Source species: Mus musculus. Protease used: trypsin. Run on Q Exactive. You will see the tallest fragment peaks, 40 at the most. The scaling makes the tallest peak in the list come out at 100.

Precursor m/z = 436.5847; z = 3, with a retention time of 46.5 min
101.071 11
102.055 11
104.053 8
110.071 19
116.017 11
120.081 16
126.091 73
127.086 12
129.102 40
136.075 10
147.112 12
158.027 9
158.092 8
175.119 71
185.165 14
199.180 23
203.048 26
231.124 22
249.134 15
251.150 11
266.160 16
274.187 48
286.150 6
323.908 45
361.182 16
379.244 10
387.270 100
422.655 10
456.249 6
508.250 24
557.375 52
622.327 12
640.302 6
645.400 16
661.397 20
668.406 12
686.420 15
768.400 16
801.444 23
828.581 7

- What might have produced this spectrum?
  {"KHIQDEK(ac)LVR": "99%"}

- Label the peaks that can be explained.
  imm Q 101.071, imm E 102.055, imm H 110.071, imm K(ac)-NH3 126.091, y1-NH3 158.092, y1 175.119, b2-NH3 249.134, int HI 251.150, b2 266.160, y2 274.187, b3 379.244, y3 387.270, y7-H2O 2+ 456.249, y4 557.375, b5 622.327, y5-H2O 668.406, y5 686.420, y6 801.444

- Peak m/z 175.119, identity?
  At m/z 175.119 the ion is y1, which denotes the last residue (R), charge 1+.

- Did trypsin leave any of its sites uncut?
  1: after K1.